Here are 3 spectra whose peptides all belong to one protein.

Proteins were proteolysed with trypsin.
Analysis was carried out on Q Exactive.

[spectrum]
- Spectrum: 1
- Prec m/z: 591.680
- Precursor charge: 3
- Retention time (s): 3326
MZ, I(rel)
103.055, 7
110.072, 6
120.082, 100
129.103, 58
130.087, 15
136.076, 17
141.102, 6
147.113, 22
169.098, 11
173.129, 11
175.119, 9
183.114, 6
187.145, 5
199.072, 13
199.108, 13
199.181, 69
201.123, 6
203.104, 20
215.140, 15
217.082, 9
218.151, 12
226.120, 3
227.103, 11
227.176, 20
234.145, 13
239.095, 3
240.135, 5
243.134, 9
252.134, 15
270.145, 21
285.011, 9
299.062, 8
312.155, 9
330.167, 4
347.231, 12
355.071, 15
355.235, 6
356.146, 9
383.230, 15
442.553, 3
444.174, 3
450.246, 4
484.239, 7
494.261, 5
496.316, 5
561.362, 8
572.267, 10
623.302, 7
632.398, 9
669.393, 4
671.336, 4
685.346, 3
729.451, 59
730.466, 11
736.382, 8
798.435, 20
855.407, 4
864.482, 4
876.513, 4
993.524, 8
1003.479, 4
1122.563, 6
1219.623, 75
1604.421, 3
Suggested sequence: ILKDAQEVFPATILSK, 0.99
Fragment assignments: Imm-F at 120.082; y1-18 at 129.103; y1-17 at 130.087; y1 at 147.113; a2 at 199.181; b2 at 227.176; y2 at 234.145; PAT-18 internal at 252.134; PAT internal at 270.145; y3 at 347.231; PATI internal at 383.230; DAQE internal at 444.174; PATIL internal at 496.316; y5 at 561.362; y6 at 632.398; b6 at 669.393; y7 at 729.451; b7 at 798.435; y8 at 876.513
Further peaks fit a co-eluting peptide: LLESLPEEKIEEFAK/3 at m/z 592.32, with y2 at 218.151; y4 at 494.261; y5 at 623.302; y7 at 864.482; y8 at 993.524; y9 at 1122.563; y10 at 1219.623

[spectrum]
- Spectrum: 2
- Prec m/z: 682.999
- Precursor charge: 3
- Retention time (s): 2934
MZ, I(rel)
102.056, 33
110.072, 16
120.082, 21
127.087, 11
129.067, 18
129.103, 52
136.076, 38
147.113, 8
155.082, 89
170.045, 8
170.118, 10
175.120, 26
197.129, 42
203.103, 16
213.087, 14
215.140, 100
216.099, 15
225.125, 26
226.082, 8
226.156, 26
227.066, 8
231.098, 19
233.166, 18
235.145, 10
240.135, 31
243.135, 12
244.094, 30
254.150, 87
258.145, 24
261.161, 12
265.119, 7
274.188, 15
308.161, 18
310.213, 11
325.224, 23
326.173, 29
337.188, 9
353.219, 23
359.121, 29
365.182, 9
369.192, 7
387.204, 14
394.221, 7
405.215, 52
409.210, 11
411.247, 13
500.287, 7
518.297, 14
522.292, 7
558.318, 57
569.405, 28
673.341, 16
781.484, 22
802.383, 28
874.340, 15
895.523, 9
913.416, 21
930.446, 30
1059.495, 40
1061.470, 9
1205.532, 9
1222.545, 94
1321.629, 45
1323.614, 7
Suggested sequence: EITEPGVVYEQEDFHVR, 0.99
Fragment assignments: a1 at 102.056; Imm-H at 110.072; Imm-F at 120.082; PG-28 internal at 127.087; Imm-Y at 136.076; PG internal at 155.082; y1 at 175.120; TE-28 internal at 203.103; TE-18 internal at 213.087; a2 at 215.140; b2-18 at 225.125; TE internal at 231.098; b2 at 243.135; PGV internal at 254.150; y2 at 274.188; b3-18 at 326.173; PGVV internal at 353.219; y3-17 at 394.221; y3 at 411.247; y4 at 558.318; y5 at 673.341; y6 at 802.383; y7-17 at 913.416; y7 at 930.446; y8 at 1059.495; y9-17 at 1205.532; y9 at 1222.545; y10 at 1321.629

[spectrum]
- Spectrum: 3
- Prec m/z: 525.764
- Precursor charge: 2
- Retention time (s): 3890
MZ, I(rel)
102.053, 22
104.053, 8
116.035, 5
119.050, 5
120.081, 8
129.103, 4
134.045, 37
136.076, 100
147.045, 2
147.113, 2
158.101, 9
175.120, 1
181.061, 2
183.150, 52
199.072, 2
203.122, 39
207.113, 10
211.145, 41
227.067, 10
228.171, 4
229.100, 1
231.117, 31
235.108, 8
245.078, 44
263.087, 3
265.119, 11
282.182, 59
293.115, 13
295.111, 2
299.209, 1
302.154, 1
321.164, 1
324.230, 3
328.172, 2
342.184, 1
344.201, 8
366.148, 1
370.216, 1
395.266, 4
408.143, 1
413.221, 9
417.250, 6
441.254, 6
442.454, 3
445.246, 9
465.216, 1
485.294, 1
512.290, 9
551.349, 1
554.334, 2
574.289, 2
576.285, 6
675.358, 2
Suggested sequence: MVIPIAYED, 0.98
Fragment assignments: Imm-M at 104.053; y1-18 at 116.035; y1 at 134.045; Imm-Y at 136.076; IP-28 internal at 183.150; a2 at 203.122; AY-28 internal at 207.113; IP internal at 211.145; b2 at 231.117; AY internal at 235.108; y2-18 at 245.078; y2 at 263.087; YE-28 internal at 265.119; PIA internal at 282.182; YE internal at 293.115; IPI internal at 324.230; b3 at 344.201; IPIA internal at 395.266; y3-18 at 408.143; b4 at 441.254; PIAY internal at 445.246; b5 at 554.334; PIAYE internal at 574.289

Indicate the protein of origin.
Ribonuclease Z (rnz, A0AAE6IW99, Treponema phagedenis).

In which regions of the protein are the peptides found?
EITEPGVVYEQEDFHVR (118-134), ILKDAQEVFPATILSK (282-297), MVIPIAYED (300-308).

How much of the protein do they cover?
They account for 42 of the protein's 308 residues (14%).